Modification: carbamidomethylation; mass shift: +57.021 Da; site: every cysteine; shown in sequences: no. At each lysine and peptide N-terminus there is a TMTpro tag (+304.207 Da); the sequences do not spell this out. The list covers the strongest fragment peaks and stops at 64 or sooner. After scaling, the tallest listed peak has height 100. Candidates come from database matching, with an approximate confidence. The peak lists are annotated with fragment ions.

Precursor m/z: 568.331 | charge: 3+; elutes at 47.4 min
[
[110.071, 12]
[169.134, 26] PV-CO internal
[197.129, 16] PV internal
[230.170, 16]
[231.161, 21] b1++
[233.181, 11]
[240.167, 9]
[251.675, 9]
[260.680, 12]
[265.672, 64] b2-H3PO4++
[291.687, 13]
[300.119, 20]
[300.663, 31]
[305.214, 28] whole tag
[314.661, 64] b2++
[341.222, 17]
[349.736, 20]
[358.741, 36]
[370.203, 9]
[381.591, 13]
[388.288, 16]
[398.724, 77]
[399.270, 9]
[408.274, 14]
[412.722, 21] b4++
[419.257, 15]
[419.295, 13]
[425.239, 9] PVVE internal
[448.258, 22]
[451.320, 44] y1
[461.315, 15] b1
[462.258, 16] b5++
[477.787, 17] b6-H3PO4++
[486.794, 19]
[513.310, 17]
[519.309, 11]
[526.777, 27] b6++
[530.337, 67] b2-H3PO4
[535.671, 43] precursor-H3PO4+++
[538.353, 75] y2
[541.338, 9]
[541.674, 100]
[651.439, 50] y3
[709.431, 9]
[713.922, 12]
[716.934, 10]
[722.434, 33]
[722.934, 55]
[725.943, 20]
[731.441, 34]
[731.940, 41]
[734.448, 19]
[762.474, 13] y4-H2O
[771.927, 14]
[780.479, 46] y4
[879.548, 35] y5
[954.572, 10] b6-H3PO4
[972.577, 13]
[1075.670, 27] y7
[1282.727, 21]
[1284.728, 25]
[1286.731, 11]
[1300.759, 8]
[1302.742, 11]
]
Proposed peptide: RS[Phospho]PVVELSK (99%)
Mods: phosphorylation on S2; Calculated mass: 1701.9676 Da; Explained intensity: 45%; Backbone bonds with an ion: 7 of 8; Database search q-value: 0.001; Source protein: Beta-adrenergic receptor kinase 1 (GRK2, P25098); Location: 669-677; Protein's organism: Homo sapiens; Precursor neutral mass: 1701.971 Da; Termini: one end was not made by the enzyme; Residues whose order the peaks leave open: P3-V4

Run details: Species sampled: Homo sapiens. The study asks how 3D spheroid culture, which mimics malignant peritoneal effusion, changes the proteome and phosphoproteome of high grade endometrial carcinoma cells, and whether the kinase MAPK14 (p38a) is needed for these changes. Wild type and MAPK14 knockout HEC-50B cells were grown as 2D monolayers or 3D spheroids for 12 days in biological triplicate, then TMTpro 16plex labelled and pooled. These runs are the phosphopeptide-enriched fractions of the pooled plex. Conditions of this sample: strain: HEC-50B; material: cells; time: 12 days culture; extract: phosphopeptides (Fe-NTA enrichment); mixed conditions: wild type and MAPK14 knockout, 2D monolayer and 3D spheroid; fraction: 3. Proteolytic enzyme: trypsin. Spectra were recorded on Orbitrap Exploris 480 using HCD fragmentation.